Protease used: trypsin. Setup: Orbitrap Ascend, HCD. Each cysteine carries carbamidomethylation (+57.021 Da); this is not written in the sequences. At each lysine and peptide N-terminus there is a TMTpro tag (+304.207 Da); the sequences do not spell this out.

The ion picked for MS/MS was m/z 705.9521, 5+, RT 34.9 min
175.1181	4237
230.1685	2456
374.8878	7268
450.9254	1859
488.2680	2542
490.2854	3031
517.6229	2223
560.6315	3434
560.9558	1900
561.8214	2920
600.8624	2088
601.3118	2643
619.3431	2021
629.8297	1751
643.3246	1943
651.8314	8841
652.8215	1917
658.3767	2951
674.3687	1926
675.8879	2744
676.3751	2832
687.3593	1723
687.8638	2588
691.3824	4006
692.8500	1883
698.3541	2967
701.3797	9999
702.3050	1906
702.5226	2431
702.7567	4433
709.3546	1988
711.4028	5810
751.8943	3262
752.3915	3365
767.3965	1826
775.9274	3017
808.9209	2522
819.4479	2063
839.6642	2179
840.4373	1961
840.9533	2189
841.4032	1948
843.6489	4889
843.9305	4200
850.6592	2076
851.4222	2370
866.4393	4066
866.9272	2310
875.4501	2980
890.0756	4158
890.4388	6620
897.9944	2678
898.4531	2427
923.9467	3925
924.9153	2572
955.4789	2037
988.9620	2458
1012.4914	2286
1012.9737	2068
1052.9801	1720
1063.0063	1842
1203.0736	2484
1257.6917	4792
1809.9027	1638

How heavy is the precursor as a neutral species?
By the relation M = (m/z − 1.00728) × 5, M is 3524.724 Da.

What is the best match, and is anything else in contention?
1. ASNGNARPETVTNDDEEALDEETKRR | confident, 99%

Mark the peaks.
175.1181: y1, 561.8214: y6^2+, 374.8878: y6^3+, 619.3431: y7^2+, 675.8879: y8^2+, 450.9254: y8^3+, 711.4028: y9^2+, 775.9274: y10^2+, 517.6229: y10^3+, 840.4373: y11^2+, 560.6315: y11^3+, 955.4789: y13^2+, 1012.4914: y14^2+, 1063.0063: y15^2+, 488.2680: b7^2+, 601.3118: b9^2+, 651.8314: b10^2+, 701.3797: b11^2+, 751.8943: b12^2+, 808.9209: b13^2+, 866.4393: b14^2+, 923.9467: b15^2+, 1052.9801: b17^2+, 643.3246: b10-NH3^2+, 692.8500: b11-NH3^2+, 752.3915: b12^2+ 13C

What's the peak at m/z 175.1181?
At m/z 175.1181 the ion is y1, which denotes the last residue (R), charge 1+.